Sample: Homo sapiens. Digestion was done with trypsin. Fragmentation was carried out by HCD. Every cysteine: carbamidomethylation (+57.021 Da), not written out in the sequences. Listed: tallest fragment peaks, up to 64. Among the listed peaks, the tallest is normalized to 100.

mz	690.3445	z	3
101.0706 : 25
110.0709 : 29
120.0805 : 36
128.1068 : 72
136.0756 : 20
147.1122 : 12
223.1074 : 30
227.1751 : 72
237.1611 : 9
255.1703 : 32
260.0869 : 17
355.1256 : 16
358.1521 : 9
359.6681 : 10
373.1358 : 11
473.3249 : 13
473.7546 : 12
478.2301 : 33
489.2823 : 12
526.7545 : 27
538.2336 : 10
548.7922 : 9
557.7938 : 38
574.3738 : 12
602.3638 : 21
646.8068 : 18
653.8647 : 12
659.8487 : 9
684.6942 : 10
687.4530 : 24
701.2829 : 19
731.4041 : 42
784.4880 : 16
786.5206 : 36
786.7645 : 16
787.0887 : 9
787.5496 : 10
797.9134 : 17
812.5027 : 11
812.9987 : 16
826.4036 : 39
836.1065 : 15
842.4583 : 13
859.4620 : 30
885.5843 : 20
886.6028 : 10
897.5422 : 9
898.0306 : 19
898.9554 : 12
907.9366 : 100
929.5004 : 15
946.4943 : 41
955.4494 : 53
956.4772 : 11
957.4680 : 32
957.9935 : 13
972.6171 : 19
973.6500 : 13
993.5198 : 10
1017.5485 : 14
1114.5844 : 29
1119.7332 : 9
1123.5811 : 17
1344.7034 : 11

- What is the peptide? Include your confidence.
  (ac)-IVYGHLDDPASQEIERGK
Match confidence: 99%
Other contenders: none in contention

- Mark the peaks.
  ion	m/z
y1	147.1122
y4	489.2823
y5	602.3638
y6	731.4041
y7	859.4620
y8	946.4943
y8(2+)	473.7546
y10	1114.5844
y10(2+)	557.7938
y15(2+)	826.4036
y16(2+)	907.9366
y17(2+)	957.4680
b2	255.1703
b8	955.4494
b8(2+)	478.2301
b9(2+)	526.7545
y10-H2O(2+)	548.7922
b2-H2O	237.1611
a1	128.1068
a2	227.1751
internal-YGH	358.1521
Q immonium	101.0706
H immonium	110.0709
Y immonium	136.0756

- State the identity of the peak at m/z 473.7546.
  m/z 473.7546 is assigned as y8(2+), that is, the last 8 residues (SQEIERGK), charge 2+.

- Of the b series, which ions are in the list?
  b2, b8 and b9.

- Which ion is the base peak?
  What appears at m/z 907.9366 is y16(2+), namely the last 16 residues (YGHLDDPASQEIERGK), charge 2+.

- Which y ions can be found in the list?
  y1, y4, y5, y6, y7, y8, y10, y15, y16 and y17.